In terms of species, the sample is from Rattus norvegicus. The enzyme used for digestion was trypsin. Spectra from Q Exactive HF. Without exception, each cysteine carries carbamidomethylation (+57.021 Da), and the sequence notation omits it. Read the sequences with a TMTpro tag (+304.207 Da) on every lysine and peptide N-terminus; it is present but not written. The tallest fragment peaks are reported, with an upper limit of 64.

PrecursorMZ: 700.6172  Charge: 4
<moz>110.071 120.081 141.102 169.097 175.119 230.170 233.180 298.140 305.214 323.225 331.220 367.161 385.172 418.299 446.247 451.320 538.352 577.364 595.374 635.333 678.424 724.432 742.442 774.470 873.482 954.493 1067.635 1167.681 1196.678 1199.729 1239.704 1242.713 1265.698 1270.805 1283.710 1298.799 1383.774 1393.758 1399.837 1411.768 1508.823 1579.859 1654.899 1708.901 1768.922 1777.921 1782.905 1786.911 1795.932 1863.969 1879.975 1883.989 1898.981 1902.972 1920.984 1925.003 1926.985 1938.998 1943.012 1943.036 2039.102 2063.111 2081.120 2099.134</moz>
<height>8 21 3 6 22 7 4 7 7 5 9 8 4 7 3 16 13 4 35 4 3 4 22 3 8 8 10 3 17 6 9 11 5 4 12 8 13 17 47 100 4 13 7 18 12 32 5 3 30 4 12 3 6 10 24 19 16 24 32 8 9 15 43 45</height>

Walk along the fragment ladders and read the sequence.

Precursor neutral mass is 2798.440 Da (m/z 700.6172, charge state 4+).

y ladder from the C-terminus, baseline water + proton = 19.018:
y1 451.320: +432.302 = K(+304.21)
y2 538.352: +87.032 = S
y3 595.374: +57.022 = G
y4 742.442: +147.068 = F
y5 873.482: +131.040 = M
Gap from the last y ion to MH+: 1925.96 = an unassigned stretch

For the b series, read from the N-terminus and start from a proton (1.007):
b 635.333: +634.326 = an unassigned stretch
b 1067.635: +432.302 = K(+304.21)
b 1196.678: +129.043 = E
b 1283.710: +87.032 = S
b 1411.768: +128.058 = Q
b 1508.823: +97.055 = P
b 1579.859: +71.036 = A
b 1708.901: +129.042 = E
b 1795.932: +87.031 = S
b 1926.985: +131.053 = M

Combined: [634.326 Da]KESQPAESMMFGSK. These steps give only the mass of each gap.

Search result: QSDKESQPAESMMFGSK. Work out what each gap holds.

634.326: (tmtpro)-QSD, 634.325 by calculation
The whole peptide comes to 2798.440 Da, against 2798.440 measured.

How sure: confident, 99%
Fragment ions: 120.081 [imm F] | 141.102 [PA-CO internal] | 169.097 [PA internal] | 298.140 [PAE internal] | 305.214 [intact tag] | 385.172 [PAES internal] | 451.320 [y1] | 538.352 [y2] | 577.364 [y3-H2O] | 595.374 [y3] | 635.333 [b3] | 724.432 [y4-H2O] | 742.442 [y4] | 873.482 [y5] | 1067.635 [b4] | 1196.678 [b5] | 1265.698 [b6-H2O] | 1283.710 [b6] | 1383.774 [a7] | 1393.758 [b7-H2O] | 1411.768 [b7] | 1508.823 [b8] | 1579.859 [b9] | 1708.901 [b10] | 1777.921 [b11-H2O] | 1795.932 [b11] | 1898.981 [a12] | 1926.985 [b12]